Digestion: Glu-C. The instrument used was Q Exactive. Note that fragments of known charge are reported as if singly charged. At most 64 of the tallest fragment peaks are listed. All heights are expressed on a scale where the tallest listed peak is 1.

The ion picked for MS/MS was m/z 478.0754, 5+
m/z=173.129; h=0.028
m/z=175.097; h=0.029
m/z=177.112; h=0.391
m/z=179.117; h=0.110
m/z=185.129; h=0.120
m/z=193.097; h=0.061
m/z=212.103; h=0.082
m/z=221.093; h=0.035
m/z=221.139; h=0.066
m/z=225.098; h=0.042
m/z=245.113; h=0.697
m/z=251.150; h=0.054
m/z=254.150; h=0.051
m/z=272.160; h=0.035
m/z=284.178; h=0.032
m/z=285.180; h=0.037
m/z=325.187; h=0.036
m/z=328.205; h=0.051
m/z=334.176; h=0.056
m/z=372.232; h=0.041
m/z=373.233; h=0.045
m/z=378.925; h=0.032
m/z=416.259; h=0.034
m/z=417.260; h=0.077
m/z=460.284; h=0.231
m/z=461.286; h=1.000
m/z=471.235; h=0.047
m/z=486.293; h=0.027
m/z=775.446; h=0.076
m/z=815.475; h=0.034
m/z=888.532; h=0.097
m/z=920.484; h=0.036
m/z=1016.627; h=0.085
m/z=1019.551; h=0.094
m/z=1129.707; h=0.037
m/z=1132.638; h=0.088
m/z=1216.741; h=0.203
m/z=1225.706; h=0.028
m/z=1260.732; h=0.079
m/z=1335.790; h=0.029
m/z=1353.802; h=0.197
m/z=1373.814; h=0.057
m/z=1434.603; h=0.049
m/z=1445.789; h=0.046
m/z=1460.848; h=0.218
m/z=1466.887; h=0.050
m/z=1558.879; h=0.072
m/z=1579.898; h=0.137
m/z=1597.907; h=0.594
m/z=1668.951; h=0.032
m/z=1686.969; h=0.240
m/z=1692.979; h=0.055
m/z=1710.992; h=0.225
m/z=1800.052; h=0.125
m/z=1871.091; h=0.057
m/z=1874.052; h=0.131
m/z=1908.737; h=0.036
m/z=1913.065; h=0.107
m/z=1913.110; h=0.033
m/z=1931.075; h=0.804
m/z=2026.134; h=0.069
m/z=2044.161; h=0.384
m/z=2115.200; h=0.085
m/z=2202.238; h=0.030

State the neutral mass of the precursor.
2385.341 Da, the result of (m/z minus 1.00728) times 5.

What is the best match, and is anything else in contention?
IASALGYLHSIKIVYRDLKPE
Conf.: 99%

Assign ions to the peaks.
185.129 (b2) | 193.097 (int GY-CO) | 221.093 (int GY) | 225.098 (int HS) | 245.113 (y2) | 251.150 (int LH) | 254.150 (b3-H2O) | 272.160 (b3) | 325.187 (b4-H2O) | 334.176 (int LGY) | 471.235 (int GYLH) | 486.293 (y4) | 815.475 (b15++) | 920.484 (y7) | 1019.551 (y8) | 1132.638 (y9) | 1260.732 (y10) | 1373.814 (y11) | 1460.848 (y12) | 1466.887 (b14) | 1579.898 (y13-H2O) | 1597.907 (y13) | 1692.979 (y14-H2O) | 1710.992 (y14) | 1874.052 (y15) | 1913.065 (y16-H2O) | 1931.075 (y16) | 2026.134 (y17-H2O) | 2044.161 (y17) | 2115.200 (y18) | 2202.238 (y19)

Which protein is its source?
Serine/threonine-protein kinase Sgk3 (SGK3, Q96BR1), residues 270 to 290.